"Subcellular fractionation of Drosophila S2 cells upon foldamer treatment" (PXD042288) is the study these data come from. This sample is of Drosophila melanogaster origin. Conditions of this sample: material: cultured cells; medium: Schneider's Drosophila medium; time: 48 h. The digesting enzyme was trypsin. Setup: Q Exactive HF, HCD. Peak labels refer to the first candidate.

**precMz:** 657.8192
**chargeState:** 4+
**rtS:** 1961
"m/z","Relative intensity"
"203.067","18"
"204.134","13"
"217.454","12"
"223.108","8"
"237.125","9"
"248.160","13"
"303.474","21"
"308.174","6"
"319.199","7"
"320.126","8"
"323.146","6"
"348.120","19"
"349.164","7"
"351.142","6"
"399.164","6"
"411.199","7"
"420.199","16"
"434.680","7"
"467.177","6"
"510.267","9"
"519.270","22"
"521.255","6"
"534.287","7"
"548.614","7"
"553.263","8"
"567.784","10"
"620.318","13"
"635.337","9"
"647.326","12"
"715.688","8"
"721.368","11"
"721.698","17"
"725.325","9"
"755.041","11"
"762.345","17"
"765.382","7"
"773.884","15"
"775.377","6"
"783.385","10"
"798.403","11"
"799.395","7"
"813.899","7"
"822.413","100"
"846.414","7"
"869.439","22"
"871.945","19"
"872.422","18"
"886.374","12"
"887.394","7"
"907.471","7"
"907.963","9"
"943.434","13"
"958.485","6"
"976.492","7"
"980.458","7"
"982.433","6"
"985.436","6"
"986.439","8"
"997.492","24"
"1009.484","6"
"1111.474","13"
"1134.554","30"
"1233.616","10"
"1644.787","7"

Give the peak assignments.
248.160 = y2, 319.199 = y3, 534.287 = y5, 635.337 = y6, 798.403 = y7, 869.439 = y8, 997.492 = y9, 1134.554 = y10, 567.784 = y10 2+, 1233.616 = y11, 773.884 = y14 2+, 822.413 = y15 2+, 548.614 = y15 3+, 871.945 = y16 2+, 907.471 = y17 2+, 721.368 = y20 3+, 755.041 = y21 3+, 203.067 = b2, 467.177 = b4, 886.374 = b8, 985.436 = b9, 980.458 = y9-NH3, 765.382 = y14-NH3 2+, 813.899 = y15-NH3 2+, 348.120 = b3-H2O, 399.164 = b7-H2O 2+, 434.680 = b8-H2O 2+, 308.174 = int HAV, 323.146 = int NHA, 349.164 = int PNH, 411.199 = int PGQQ, 420.199 = int PNHA, 510.267 = int PGQQV, 519.270 = int PNHAV, 647.326 = int PGQQVH, 721.698 = y20 3+ 13C

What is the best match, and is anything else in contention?
DSYTPNHAVPGQQVHQAYTSQATK
ID confidence: 99%
Not ruled out: nothing close